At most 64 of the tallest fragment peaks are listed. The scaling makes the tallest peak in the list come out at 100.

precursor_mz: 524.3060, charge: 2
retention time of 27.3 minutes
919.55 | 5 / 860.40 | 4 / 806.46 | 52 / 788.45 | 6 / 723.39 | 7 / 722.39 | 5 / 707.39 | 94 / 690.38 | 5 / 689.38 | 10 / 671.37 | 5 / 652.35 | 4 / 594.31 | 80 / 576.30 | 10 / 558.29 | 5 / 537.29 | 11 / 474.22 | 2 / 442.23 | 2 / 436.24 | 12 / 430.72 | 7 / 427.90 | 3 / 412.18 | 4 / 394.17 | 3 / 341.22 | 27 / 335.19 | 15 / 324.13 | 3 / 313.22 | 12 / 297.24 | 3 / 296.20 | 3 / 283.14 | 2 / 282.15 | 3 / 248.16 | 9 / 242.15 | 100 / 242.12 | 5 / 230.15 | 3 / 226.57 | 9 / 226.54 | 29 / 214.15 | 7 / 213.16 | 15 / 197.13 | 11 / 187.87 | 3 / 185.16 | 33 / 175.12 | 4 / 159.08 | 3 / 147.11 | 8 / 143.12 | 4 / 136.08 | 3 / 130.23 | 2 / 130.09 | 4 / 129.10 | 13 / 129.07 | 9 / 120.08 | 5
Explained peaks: 129.07 b2 | 129.10 y1-18 | 130.09 y1-17 | 147.11 y1 | 159.08 int(GT) | 185.16 int(IV-28) | 213.16 int(IV) | 214.15 a3 | 230.15 y2-18 | 242.15 b3 | 248.16 y2 | 313.22 a4 | 335.19 y3 | 341.22 b4 | 436.24 y4 | 537.29 y5 | 576.30 y6-18 | 594.31 y6 | 689.38 y7-18 | 707.39 y7 | 788.45 y8-18 | 806.46 y8 | 919.55 y9
Likeliest peptide: GAIVIGTTSTK (prob. 0.99)
Modified residues: none
Chemical formula: C45H82N12O16
Mass error: +0.3 ppm
Intensity explained: 79%
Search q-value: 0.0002
Order taken from the database: G1-A2

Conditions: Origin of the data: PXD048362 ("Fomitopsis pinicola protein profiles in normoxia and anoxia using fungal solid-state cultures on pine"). Biological source: Fomitopsis pinicola. Digestion enzyme: trypsin. Acquisition instrument: Orbitrap Exploris 480.